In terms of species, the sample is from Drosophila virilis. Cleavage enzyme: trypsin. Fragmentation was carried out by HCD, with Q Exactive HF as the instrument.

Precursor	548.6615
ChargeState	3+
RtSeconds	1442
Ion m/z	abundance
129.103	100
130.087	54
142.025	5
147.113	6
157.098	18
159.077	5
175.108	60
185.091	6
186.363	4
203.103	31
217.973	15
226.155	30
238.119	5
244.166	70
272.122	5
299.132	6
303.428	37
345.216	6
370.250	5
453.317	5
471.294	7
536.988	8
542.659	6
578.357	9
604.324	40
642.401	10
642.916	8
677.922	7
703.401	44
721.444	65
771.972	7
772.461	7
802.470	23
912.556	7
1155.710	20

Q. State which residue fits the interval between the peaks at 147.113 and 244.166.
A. The peaks are 97.053 apart, matching proline (P) with residue mass 97.053.

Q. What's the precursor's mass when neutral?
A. 1642.963 Da, found by subtracting 1.00728 from the m/z and multiplying the difference by 3.

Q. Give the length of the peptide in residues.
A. Length: 16 residues.

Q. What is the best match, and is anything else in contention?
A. TTSAKPKKVVSATTPK (confidence 99%)

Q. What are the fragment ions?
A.
129.103	y1-H2O
130.087	y1-NH3
147.113	y1
159.077	int SA
175.108	a2
185.091	b2-H2O
203.103	b2
226.155	y2-H2O
244.166	y2
272.122	b3-H2O
345.216	y3
453.317	int PKKV
471.294	b9++
542.659	p-H2O+++
578.357	y11++
604.324	y6
642.401	y12++
677.922	y13++
703.401	y7
721.444	y14++
771.972	y15++
802.470	y8
912.556	y9-H2O
1155.710	y11

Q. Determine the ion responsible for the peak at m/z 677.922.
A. The signal at m/z 677.922 is annotated y13++: the last 13 residues (AKPKKVVSATTPK), charge 2+.

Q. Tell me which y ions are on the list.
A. y1, y2, y3, y6, y7, y8, y11, y12, y13, y14 and y15.

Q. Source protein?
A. Histone H1.3 (His1.3, Q94972), residues 218 to 233; the same sequence is also encoded elsewhere (other genes: 5).